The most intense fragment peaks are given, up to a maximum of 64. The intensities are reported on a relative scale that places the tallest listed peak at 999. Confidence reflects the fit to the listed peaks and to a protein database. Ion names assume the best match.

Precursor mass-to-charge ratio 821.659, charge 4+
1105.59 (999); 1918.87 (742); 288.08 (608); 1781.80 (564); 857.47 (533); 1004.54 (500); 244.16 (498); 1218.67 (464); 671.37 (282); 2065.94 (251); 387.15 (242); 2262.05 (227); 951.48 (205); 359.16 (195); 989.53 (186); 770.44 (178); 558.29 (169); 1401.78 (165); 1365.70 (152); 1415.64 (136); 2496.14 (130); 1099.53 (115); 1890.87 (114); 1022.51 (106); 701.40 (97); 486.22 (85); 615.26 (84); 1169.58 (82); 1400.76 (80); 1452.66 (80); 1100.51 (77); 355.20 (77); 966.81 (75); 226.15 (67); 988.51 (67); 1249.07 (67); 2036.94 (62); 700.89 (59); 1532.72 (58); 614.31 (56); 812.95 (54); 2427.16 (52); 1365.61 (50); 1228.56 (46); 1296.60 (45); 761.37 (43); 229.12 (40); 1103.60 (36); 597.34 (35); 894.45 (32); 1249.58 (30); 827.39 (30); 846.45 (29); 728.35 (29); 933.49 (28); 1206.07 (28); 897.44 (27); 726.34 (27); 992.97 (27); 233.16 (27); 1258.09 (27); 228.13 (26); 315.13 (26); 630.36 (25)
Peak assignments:
244.16	y2 +PK
558.29	y5 +NAE
671.37	y6 +I
770.44	y7 +V
857.47	y8 +S
1004.54	y9 +F
1105.59	y10 +T
1218.67	y11 +I
288.08	b3 +DGD
387.15	b4 +V
486.22	b5 +V
615.26	b6 +E
728.35	b7 +L
1099.53	b10 +KQD
1228.56	b11 +E
1365.61	b12 +H
1452.66	b13 +S
1781.80	b16 +SLE
1918.87	b17 +H
2065.94	b18 +F
2427.16	b21 +ITF
355.20	y3-H2O
951.48	y17-NH3++
1206.07	y21-NH3++
2262.05	b20-H2O
2496.14	b22-H2O
1249.07	b22-NH3++
359.16	a4
228.13	internal IN
229.12	internal VE
315.13	internal NAE
Leading candidate: DGDVVELKQDEHSSLEHFITFSVINAEPK (very strong)
Modified residues: none
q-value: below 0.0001
Protein match: Bet v1-like protein (SMACR_00808, A0A8S8ZYQ9)
Residues: 65-93
Neutral mass: 3282.607 Da
Stretches of unproven order: D1-D3, K8-D10, S14-E16, N25-E27, P28-K29

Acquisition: Biological source: Sordaria macrospora. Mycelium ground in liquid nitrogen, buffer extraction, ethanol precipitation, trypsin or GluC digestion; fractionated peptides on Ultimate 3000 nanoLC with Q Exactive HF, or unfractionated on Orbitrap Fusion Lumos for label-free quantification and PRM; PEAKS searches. Sample conditions: strain: R19027 (wild type); genotype: wild type; genome: PRJNA391581; material: mycelium; time: 7 days; medium: BMM liquid medium; method: trypsin digestion, pH 8. The peptides come from proteins digested with trypsin.